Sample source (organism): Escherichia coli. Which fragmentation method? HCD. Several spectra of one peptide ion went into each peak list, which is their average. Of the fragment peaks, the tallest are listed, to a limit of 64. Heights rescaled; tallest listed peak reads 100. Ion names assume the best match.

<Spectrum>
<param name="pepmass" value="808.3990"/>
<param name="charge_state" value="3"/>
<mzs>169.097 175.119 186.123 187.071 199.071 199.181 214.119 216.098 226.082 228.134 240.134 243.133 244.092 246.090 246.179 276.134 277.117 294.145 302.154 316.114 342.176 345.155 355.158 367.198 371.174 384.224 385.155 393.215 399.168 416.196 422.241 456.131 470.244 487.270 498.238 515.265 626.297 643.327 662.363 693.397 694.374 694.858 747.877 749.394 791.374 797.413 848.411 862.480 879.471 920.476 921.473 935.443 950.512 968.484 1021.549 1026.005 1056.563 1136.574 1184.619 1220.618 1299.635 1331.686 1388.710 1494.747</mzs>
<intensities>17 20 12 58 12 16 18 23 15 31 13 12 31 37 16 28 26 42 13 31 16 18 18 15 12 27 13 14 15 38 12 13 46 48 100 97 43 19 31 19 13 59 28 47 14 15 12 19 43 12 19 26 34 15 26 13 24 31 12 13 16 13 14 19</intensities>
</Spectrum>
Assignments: y1 +R at 175.12, y6^2 at 367.20, y7 +D at 848.41, y8 +S at 935.44, b2 +EL at 243.13, y7-NH3^2 at 416.20
Peptide call: ELIYQ[Deamidated]PTLTEADLSDEQTVTR [90%]
Explained intensity: 8%
Backbone bonds with an ion: 5 of 20
From protein: DNA gyrase subunit B (gyrB, P0AES6)
Residues: 608-628